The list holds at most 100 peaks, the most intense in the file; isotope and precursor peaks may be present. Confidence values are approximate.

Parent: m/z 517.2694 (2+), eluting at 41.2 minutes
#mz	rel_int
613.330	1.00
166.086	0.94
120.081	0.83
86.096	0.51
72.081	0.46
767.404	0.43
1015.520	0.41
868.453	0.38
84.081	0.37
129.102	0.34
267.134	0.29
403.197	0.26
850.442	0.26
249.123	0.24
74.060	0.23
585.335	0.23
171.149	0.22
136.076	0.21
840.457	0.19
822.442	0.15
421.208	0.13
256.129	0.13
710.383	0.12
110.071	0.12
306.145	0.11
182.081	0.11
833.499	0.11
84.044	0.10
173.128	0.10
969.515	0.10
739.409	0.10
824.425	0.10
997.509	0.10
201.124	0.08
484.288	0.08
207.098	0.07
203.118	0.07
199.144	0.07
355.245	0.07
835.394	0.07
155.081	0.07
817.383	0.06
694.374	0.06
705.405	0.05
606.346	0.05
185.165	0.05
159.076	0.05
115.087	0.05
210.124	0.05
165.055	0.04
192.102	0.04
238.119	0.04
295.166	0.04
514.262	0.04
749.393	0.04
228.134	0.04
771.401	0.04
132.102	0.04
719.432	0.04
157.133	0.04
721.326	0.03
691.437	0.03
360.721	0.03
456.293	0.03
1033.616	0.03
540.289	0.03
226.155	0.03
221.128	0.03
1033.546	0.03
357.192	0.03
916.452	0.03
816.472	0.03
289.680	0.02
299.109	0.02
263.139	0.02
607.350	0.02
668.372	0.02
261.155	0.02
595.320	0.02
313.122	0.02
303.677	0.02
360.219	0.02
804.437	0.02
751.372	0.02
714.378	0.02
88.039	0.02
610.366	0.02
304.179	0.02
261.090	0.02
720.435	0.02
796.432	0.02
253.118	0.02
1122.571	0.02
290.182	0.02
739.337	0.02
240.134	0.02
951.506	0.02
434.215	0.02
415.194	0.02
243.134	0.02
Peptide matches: {"VVREEPGTF": "99%"}
Mass error: +0.2 ppm; Share of listed intensity explained: 62%; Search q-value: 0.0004
Annotation:
- 613.33: b5
- 166.09: y1
- 120.08: imm(F)
- 72.08: imm(V)
- 767.40: b7
- 868.45: b8
- 267.13: y2
- 403.20: y4-H2O
- 850.44: b8-H2O
- 249.12: y2-H2O
- 74.06: imm(T)
- 585.34: a5
- 171.15: a2
- 840.46: a8
- 421.21: y4
- 256.13: internal PGT
- 710.38: b6
- 306.15: y3-H2O
- 84.04: imm(E-H2O)
- 739.41: a7
- 484.29: b4
- 199.14: b2
- 355.25: b3
- 835.39: y7
- 155.08: internal PG
- 817.38: y7-H2O
- 159.08: internal GT
- 238.12: internal PGT-H2O
- 514.26: internal VREE
- 749.39: b7-H2O
- 456.29: a4
- 916.45: y8-H2O
- 595.32: b5-H2O
- 415.19: internal REE

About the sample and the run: Species in the dataset: Homo sapiens and Human immunodeficiency virus 1. Sample conditions: strain: CD4.221-C*12:02; material: B lymphoblastoid cells; treatment: HIV-1 NL4-3 PolV472A infection; genotype: virus Pol V472A mutant; time: 3 days post infection; extract: HLA class I peptides (W6/32 immunoprecipitation); fraction: even fraction pool. Enzyme: none (no digestion step). The experiment used Q Exactive HF as its mass spectrometer.